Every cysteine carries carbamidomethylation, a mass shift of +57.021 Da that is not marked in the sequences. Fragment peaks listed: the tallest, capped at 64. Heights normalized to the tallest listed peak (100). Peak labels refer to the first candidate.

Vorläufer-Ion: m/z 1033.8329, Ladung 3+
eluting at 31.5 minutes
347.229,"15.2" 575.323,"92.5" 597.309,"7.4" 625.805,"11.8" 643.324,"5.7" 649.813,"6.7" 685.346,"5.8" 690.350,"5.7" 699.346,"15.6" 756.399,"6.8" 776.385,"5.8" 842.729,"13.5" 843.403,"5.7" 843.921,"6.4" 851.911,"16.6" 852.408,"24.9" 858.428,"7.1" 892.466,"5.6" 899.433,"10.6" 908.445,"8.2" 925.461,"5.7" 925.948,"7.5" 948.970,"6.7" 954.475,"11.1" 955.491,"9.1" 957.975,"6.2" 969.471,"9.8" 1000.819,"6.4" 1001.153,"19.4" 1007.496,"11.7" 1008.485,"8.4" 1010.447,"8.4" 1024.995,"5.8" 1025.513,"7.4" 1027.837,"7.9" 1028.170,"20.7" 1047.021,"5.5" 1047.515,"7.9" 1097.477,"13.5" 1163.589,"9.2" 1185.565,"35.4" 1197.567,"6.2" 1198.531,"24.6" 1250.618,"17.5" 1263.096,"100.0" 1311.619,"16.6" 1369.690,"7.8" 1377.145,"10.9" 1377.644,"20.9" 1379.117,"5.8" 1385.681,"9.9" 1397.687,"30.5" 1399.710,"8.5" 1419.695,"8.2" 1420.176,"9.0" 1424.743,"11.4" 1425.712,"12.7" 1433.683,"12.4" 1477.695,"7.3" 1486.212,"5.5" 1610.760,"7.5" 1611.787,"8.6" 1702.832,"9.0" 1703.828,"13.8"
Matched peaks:
347.23	y3
575.32	y5
1185.57	y10
1385.68	y12
1702.83	y15
851.91	y15 2+
1047.02	y19 2+
1000.82	y28 3+
892.47	b9
1007.50	b10
1250.62	b13
625.81	b13 2+
1397.69	b14
699.35	b14 2+
776.39	b16 2+
908.45	b18 2+
957.98	b19 2+
1263.10	b24 2+
1311.62	b25 2+
1377.15	b26 2+
1433.68	b27 2+
843.40	y15-NH3 2+
690.35	b14-H2O 2+
899.43	b18-H2O 2+
948.97	b19-H2O 2+
1369.69	a14
1027.84	precursor-H2O 3+
1028.17	precursor-NH3 3+
852.41	y15 2+ isotope
1001.15	y28 3+ isotope
1047.52	y19 2+ isotope
1377.64	b26 2+ isotope
1703.83	y15 isotope
Match: VPGGPNVRDDSGVFPGYTVPNVYDPMISK plus a sodium ion in place of a proton (+21.982 Da), site not determined (prob. 0.40)
Measured neutral mass: 3098.477 Da

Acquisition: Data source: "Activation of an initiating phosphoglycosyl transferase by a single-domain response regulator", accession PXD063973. The sample was sourced from Myxococcus xanthus DK 1622. Sample conditions: strain: DK1622 background; material: cells. The peptides result from digestion with trypsin. Peptides were fragmented with HCD and the spectra were recorded on Orbitrap Exploris 480.